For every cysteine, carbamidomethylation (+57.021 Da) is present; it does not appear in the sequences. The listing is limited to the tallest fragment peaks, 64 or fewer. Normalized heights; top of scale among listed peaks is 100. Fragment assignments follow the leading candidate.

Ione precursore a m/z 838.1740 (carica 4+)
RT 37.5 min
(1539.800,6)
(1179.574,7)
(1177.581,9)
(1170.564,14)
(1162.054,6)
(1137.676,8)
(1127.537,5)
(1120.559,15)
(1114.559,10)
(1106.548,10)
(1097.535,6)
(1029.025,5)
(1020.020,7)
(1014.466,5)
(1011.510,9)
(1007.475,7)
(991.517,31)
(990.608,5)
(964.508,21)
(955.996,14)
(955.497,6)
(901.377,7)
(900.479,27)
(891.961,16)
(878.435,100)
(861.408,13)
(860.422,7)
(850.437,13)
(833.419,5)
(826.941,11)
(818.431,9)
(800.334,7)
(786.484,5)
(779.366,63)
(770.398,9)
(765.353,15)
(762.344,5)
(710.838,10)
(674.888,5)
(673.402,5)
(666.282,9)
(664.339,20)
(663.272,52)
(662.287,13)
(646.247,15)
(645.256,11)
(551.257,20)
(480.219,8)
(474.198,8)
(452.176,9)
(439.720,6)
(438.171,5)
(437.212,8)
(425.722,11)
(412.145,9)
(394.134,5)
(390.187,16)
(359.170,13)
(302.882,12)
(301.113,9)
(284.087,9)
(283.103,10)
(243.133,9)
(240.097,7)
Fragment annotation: 437.212 = b4, 551.257 = b5 +N, 664.339 = b6 +I, 779.366 = b7 +D, 390.187 = b7++, 878.435 = b8 +V, 439.720 = b8++, 991.517 = b9 +L, 1120.559 = b10 +E, 1177.581 = b11 +G, 1106.548 = y19-H2O++, 762.344 = b7-NH3, 860.422 = b8-H2O, 861.408 = b8-NH3, 850.437 = a8, 438.171 = internal GEHN, 480.219 = internal HNID
Interpretation: LGEHNIDVLEGGEQFIDAEKIIRHPDYNK [very likely, 90%]
Theoretical neutral mass: 3348.6739 Da; Precursor mass error: -2.1 ppm; Explained intensity: 42%; Precursor neutral mass: 3348.667 Da

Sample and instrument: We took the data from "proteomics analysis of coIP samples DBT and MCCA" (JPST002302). Source species: Mus musculus. Sample details: genotype: wild type; treatment: IgG control pull-down. Protein digestion was performed with trypsin. MS instrument: Q Exactive | fragmentation: HCD.